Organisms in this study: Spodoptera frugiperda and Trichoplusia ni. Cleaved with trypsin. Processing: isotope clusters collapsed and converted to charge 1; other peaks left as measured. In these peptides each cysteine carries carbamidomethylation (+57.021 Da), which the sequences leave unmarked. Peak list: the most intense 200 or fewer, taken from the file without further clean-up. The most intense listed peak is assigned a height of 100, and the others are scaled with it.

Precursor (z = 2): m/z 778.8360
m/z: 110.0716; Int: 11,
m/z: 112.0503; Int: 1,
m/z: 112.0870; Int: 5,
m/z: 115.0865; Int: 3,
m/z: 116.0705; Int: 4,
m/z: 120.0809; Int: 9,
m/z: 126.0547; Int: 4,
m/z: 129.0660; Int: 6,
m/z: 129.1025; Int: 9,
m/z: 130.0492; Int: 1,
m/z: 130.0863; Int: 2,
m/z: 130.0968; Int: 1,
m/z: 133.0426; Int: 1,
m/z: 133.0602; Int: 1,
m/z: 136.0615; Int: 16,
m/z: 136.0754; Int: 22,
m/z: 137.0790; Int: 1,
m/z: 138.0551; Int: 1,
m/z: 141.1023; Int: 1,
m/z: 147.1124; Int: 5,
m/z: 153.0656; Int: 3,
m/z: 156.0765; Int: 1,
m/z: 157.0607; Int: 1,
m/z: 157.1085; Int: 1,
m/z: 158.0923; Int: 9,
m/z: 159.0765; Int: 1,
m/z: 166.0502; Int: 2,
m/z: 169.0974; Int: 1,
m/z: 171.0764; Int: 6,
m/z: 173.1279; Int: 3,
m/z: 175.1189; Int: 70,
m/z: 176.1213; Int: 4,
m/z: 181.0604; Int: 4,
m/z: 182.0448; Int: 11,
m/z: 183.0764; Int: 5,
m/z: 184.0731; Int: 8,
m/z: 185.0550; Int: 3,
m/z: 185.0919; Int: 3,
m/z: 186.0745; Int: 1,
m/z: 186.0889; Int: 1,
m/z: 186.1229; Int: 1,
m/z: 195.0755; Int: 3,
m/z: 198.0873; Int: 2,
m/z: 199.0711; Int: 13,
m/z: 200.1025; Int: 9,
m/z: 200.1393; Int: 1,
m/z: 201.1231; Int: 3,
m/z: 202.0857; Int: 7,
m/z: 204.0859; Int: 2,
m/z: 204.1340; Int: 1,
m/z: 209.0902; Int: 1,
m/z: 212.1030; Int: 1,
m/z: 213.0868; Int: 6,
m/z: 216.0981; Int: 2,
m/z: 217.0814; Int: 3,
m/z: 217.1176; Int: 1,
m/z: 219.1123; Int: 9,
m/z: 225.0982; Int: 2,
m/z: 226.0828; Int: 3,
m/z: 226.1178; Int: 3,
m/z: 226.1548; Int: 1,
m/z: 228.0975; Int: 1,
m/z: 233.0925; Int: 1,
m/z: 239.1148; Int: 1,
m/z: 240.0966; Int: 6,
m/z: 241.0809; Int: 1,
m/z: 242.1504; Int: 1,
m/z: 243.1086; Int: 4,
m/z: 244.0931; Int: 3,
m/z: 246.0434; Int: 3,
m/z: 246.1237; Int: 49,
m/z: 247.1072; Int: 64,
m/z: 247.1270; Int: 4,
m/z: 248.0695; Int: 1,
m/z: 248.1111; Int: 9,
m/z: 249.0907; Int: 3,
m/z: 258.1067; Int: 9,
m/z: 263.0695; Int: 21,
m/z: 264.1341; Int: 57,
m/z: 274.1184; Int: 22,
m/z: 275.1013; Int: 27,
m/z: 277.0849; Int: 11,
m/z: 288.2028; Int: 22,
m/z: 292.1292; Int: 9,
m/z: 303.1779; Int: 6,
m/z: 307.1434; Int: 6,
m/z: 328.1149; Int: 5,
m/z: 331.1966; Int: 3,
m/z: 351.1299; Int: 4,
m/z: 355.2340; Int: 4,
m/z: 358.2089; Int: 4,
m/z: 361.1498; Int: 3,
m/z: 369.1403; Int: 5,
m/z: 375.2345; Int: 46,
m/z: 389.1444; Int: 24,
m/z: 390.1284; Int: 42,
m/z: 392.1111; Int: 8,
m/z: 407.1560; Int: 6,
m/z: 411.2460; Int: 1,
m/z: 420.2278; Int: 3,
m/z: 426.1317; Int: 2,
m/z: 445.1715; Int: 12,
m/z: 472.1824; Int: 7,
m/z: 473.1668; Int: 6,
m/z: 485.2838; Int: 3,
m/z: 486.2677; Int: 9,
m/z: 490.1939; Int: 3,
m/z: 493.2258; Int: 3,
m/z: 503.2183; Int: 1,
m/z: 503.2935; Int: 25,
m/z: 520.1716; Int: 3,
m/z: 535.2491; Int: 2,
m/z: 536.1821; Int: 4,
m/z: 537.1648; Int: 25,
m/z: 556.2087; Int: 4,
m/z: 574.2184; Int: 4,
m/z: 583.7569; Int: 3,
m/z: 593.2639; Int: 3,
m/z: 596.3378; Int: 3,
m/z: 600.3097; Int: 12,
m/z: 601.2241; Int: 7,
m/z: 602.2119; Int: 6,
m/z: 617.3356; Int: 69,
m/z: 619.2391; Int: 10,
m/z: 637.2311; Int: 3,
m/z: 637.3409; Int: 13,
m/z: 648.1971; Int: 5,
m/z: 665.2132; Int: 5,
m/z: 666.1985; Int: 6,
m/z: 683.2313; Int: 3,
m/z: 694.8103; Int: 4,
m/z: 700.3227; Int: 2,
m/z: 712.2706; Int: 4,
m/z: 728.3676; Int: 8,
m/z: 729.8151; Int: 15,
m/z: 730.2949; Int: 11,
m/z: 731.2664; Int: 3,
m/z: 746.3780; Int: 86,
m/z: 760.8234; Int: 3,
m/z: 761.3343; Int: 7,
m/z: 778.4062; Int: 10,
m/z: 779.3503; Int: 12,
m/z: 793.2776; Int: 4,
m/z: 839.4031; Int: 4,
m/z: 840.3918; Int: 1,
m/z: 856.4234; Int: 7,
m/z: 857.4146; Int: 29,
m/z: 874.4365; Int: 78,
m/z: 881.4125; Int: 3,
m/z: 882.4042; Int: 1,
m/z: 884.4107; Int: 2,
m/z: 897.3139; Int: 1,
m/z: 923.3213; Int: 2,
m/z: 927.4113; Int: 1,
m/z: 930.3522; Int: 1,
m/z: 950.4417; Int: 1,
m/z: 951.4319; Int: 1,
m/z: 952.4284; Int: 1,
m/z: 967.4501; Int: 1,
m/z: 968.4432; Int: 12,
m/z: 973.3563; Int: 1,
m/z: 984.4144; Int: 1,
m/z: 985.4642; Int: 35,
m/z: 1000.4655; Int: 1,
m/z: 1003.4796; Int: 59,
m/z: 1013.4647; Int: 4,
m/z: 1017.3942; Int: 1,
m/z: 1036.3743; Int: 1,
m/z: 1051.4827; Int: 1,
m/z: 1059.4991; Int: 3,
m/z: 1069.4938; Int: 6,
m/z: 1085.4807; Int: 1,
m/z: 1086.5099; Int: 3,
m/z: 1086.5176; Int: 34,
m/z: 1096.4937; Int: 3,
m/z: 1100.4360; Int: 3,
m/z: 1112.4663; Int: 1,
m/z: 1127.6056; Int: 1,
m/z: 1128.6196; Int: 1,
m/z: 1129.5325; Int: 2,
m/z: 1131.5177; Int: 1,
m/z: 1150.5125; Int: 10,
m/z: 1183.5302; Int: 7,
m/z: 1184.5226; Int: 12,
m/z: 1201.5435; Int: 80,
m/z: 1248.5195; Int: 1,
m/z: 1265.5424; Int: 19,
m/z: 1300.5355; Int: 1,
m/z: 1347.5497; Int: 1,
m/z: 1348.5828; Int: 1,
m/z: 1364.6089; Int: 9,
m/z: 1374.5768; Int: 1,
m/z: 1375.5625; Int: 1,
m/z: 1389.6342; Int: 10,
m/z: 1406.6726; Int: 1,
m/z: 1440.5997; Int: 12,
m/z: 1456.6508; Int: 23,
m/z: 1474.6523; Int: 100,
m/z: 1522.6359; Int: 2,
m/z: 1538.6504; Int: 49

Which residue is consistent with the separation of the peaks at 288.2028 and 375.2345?
The gap is 87.0317, which matches serine (S), residue mass 87.0320.

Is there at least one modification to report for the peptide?
Yes. To report: oxidation on M4.

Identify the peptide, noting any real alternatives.
QYDM(+15.99)EQENQSLR
Reliability: 0.99
Other candidates: none in contention

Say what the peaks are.
y1 +R = 175.1189; y2 +L = 288.2028; y3 +S = 375.2345; y4 +Q = 503.2935; y5 +N = 617.3356; y6 +E = 746.3780; y7 +Q = 874.4365; y8 +E = 1003.4796; y9 +M(+15.99) = 1150.5125; y10 +D = 1265.5424; b2 +QY = 292.1292; b3 +D = 407.1560; b5 +M(+15.99)E = 683.2313; y1-H2O = 157.1085; y1-NH3 = 158.0923; y3-NH3 = 358.2089; y4-H2O = 485.2838; y4-NH3 = 486.2677; y5-NH3 = 600.3097; y6-H2O = 728.3676; y7-H2O = 856.4234; y7-NH3 = 857.4146; y8-H2O = 985.4642; y9-CH4SO = 1086.5176; y10-CH4SO = 1201.5435; y10-NH3 = 1248.5195; y11-CH4SO = 1364.6089; b2-H2O = 274.1184; b2-NH3 = 275.1013; b3-H2O = 389.1444; b3-NH3 = 390.1284; b4-CH4SO = 490.1939; b4-H2O = 536.1821; b4-NH3 = 537.1648; b5-CH4SO = 619.2391; b6-H2O = 793.2776; b8-H2O = 1036.3743; a2 = 264.1341; internal SL-CO = 173.1279; internal QS-H2O = 198.0873; internal SL = 201.1231; internal QS = 216.0981; internal EN-H2O = 226.0828; internal EQ-H2O = 240.0966; internal NQ = 243.1086; internal EN = 244.0931; internal M(+15.99)E-CO = 249.0907; internal EQ = 258.1067; internal DM(+15.99) = 263.0695; internal M(+15.99)E = 277.0849; internal DM(+15.99)E = 392.1111; internal YDM(+15.99) = 426.1317; internal DM(+15.99)EQ = 520.1716; immonium R-NH3 = 112.0870; immonium Y = 136.0754; immonium Y 13C = 137.0790; y1 13C = 176.1213